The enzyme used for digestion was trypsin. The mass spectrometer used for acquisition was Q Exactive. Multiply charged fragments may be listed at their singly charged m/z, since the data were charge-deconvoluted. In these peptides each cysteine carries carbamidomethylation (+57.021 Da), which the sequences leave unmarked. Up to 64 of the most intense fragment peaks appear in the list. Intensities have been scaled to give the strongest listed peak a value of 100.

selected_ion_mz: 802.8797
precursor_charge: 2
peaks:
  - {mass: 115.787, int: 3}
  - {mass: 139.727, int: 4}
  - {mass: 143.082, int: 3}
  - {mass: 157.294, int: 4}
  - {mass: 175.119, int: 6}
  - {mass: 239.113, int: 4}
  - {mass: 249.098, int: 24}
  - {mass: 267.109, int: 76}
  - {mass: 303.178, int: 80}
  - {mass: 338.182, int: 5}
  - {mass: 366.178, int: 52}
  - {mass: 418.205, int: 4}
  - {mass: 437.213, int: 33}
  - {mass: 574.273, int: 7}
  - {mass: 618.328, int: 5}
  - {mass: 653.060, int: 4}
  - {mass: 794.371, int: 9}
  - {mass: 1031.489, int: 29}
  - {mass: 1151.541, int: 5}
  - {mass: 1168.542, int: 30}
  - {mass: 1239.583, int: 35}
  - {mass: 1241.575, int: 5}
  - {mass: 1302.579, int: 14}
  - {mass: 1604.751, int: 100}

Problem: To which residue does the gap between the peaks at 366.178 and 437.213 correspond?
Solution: The peaks are 71.035 apart, matching alanine (A) with residue mass 71.037.

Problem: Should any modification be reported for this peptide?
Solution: Yes. To report: acetylation on the N-terminus.

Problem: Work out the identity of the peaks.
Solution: 175.119: y1 +R, 303.178: y2 +Q, 418.205: y3 +D, 618.328: y5 +SL, 1031.489: y9, 1168.542: y10 +H, 1239.583: y11 +A, 267.109: b2 +(ac)-SH, 366.178: b3 +V, 437.213: b4 +A, 574.273: b5 +H, 1302.579: b12, 249.098: b2-18, 239.113: a2, 338.182: a3, 794.371: precursor-17(2+), 1604.751: precursor

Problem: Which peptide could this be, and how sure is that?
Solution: (ac)-SHVAHGNNQSLDQR
Match probability: 0.99